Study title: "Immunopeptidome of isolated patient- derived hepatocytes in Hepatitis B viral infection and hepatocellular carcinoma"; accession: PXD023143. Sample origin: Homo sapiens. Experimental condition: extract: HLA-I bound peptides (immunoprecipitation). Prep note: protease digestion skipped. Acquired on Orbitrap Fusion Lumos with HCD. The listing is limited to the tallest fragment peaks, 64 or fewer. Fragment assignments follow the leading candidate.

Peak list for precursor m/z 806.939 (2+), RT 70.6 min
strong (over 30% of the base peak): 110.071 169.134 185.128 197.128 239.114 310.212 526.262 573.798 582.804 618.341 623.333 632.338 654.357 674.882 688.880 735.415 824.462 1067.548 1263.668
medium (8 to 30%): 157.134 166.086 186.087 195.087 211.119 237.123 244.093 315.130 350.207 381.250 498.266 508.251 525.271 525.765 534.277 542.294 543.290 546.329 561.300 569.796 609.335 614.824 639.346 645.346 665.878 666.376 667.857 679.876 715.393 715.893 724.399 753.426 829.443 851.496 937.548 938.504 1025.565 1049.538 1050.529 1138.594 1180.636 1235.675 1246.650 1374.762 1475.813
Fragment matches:
166.086	y1
237.123	y2
350.207	y3
546.329	y5
1374.762	y13
1475.813	y14
239.114	b2
526.262	b5
654.357	b6
753.426	b7
824.462	b8
938.504	b9
1067.548	b10
534.277	b10^2
582.804	b11^2
1263.668	b12
632.338	b12^2
688.880	b13^2
724.399	b14^2
508.251	b5-H2O
735.415	b7-H2O
1049.538	b10-H2O
1050.529	b10-NH3
525.271	b10-H2O^2
525.765	b10-NH3^2
573.798	b11-H2O^2
1246.650	b12-NH3
623.333	b12-H2O^2
679.876	b13-H2O^2
715.393	b14-H2O^2
715.893	b14-NH3^2
211.119	a2
498.266	a5
1235.675	a12
157.134	LA-CO internal
169.134	PV-CO internal
185.128	LA internal
186.087	AN internal
197.128	PV internal
244.093	NE internal
310.212	PVL internal
315.130	ANE internal
381.250	PVLA internal
110.071	Imm-H
Candidate sequences:
  HTSSLKVANEPVLAF	confident, 99%
Mods: none
Elemental formula: C73H117N19O22
Calculated monoisotopic mass: 1611.8621 Da
Matched intensity: 80%
Bonds covered: 12 of 14
Protein's organism: Homo sapiens
Observed mass: 1611.863 Da